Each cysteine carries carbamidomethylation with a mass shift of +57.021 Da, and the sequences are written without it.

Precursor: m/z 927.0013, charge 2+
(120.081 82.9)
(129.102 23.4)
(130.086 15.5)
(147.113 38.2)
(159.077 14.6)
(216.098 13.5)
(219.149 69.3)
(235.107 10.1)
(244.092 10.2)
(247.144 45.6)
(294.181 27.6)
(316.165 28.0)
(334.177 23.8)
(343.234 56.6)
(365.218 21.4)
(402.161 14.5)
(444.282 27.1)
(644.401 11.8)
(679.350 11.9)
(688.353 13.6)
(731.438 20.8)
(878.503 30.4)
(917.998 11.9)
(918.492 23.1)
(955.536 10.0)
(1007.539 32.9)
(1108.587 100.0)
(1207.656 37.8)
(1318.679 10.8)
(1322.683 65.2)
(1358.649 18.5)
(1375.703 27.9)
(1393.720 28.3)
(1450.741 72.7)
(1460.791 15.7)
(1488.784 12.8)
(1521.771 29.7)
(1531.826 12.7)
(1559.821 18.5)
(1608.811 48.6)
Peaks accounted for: {"147.113": "y1 +K", "294.181": "y2 +F", "365.218": "y3 +A", "955.536": "b8", "1318.679": "b11 +SFE", "1375.703": "b12 +G", "688.353": "b12++", "1488.784": "b13 +I", "1559.821": "b14 +A", "129.102": "y1-H2O", "130.086": "y1-NH3", "679.350": "b12-H2O++", "1460.791": "a13", "1531.826": "a14", "917.998": "precursor-H2O++", "918.492": "precursor-NH3++", "120.081": "imm. F"}
Sequences that fit:
  QAFERPLISFEGIAFK 90%
Elemental formula: C88H133N21O23 | Monoisotopic mass: 1851.9883 Da | Error: -0.1 ppm | Bonds covered: 6 of 15 | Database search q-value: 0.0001 | Residues whose order the peaks leave open: Q1-I8, S9-E11

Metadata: Sample details: organism: Metallosphaera javensis; material: whole cells; treatment: none (host monoculture). Enzyme: trypsin. Data were collected with HCD fragmentation on Orbitrap Exploris 480.